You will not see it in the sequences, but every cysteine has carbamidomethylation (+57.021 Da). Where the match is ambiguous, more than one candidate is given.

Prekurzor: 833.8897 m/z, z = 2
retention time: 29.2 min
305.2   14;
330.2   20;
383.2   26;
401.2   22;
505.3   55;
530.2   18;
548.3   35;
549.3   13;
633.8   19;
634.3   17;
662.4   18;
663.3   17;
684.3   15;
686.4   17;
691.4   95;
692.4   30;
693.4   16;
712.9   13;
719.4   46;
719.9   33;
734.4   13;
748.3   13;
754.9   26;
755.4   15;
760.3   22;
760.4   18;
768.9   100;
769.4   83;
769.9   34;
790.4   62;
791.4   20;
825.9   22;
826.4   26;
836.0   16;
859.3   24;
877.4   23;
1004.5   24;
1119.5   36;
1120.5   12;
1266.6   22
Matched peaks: {"305.2": "y3", "505.3": "y5", "634.3": "y6", "691.4": "y7", "790.4": "y8", "1004.5": "y10", "1119.5": "y11", "1266.6": "y12", "633.8": "y12 2+", "769.4": "y15 2+", "330.2": "b3", "401.2": "b4", "548.3": "b5", "663.3": "b6", "877.4": "b8", "383.2": "b4-H2O", "530.2": "b5-H2O", "760.3": "b7-H2O", "859.3": "b8-H2O", "549.3": "b5 iso1", "692.4": "y7 iso1", "791.4": "y8 iso1", "1120.5": "y11 iso1"}
Peptide call: EAEAFDDVVGETVGKT
ID confidence: high
Mods: none; Molecular formula: C71H111N17O29; Theoretical neutral mass: 1665.7734 Da; Cleavages seen: 10 of 15; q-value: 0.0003; Neutral mass: 1665.765 Da; Termini: one end was not made by the enzyme

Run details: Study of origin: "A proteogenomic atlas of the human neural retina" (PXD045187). Sample source (organism): Homo sapiens. Sample details: material: neural retina; clinical group: healthy (no visual impairment). The digestion used chymotrypsin. MS used: timsTOF Pro 2. Fragment masses are of low resolution, good to about 0.5 m/z.